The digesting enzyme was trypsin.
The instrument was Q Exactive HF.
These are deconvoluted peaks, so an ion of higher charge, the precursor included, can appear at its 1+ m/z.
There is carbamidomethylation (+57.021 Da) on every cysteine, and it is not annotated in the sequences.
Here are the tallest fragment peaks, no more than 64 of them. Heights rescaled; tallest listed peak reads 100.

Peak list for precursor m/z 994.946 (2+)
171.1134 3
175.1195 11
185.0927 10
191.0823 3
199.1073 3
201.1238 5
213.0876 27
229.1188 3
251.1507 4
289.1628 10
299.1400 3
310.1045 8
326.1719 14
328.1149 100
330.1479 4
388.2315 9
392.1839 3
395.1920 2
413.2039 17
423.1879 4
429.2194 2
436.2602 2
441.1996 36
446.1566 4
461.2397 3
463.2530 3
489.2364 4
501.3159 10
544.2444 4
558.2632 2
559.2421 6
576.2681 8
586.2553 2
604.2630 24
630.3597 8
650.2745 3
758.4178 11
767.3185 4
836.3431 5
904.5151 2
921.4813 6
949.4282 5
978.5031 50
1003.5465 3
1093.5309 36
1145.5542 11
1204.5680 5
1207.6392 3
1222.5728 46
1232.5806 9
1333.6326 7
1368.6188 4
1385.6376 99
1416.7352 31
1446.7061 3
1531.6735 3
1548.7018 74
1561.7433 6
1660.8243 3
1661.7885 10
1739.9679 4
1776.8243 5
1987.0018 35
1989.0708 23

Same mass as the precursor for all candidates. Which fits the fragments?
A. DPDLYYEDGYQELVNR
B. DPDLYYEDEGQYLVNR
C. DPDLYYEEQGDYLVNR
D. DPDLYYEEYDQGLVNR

Answer: A

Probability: 99%
Fragment annotation:
175.1195	y1
289.1628	y2
388.2315	y3
501.3159	y4
630.3597	y5
758.4178	y6
921.4813	y7
978.5031	y8
1093.5309	y9
1222.5728	y10
1385.6376	y11
1548.7018	y12
1661.7885	y13
1776.8243	y14
213.0876	b2
328.1149	b3
441.1996	b4
604.2630	b5
1204.5680	y10-H2O
1368.6188	y11-NH3
1531.6735	y12-NH3
310.1045	b3-H2O
423.1879	b4-H2O
586.2553	b5-H2O
185.0927	a2
413.2039	a4
576.2681	a5
201.1238	internal-DL-CO
229.1188	internal-DL
326.1719	internal-PDL
392.1839	internal-DLY
489.2364	internal-PDLY